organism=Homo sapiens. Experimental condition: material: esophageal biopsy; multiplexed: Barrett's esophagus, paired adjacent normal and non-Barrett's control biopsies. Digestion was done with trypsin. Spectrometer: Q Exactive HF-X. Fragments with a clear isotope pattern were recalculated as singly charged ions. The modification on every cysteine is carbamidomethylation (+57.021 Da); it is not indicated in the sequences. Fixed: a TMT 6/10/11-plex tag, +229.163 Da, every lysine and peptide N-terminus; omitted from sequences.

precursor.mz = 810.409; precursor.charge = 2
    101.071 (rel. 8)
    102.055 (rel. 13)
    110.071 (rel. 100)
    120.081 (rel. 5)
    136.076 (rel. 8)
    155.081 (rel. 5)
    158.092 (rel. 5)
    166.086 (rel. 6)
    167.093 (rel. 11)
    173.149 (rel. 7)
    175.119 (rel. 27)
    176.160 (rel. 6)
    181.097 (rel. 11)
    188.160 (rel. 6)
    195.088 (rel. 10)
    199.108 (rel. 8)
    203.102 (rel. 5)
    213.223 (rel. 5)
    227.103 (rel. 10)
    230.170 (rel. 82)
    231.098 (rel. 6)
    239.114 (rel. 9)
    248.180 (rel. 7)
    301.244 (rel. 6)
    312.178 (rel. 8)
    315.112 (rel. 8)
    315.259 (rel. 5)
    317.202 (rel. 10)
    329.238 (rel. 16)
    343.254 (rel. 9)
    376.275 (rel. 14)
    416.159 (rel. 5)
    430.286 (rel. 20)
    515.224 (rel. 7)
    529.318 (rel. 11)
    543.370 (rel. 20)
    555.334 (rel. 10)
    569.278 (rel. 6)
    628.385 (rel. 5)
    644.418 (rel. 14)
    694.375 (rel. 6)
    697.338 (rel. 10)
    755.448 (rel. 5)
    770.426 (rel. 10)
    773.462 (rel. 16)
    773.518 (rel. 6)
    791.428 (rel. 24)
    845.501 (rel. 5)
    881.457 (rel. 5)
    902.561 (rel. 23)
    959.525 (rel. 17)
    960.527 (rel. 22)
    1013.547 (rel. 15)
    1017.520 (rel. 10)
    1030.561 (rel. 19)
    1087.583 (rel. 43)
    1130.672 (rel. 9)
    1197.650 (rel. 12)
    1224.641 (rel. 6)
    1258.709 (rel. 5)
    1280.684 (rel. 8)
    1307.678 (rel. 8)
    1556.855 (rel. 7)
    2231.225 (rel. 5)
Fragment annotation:
m/z 102.055: Imm-E
m/z 110.071: Imm-H
m/z 120.081: Imm-F
m/z 166.086: y1
m/z 230.170: tag ion
m/z 317.202: b1
m/z 430.286: b2
m/z 515.224: y4-H2O
m/z 543.370: b3
m/z 644.418: b4
m/z 755.448: b5-H2O
m/z 773.462: b5
m/z 959.525: b7
m/z 1030.561: b8
m/z 1087.583: b9
m/z 1224.641: b10
m/z 1307.678: b11-H2O
Candidates:
- SLLTEADAGHTEF - near certain
Modifications: only the fixed ones
Chemical formula: C68[13C]4H111N16[15N]O25
Calculated mass: 1618.8042 Da
Share of listed intensity explained: 47%
Source protein: Myoferlin (MYOF, Q9NZM1)
Observed mass: 1618.803 Da
Termini: one end was not made by the enzyme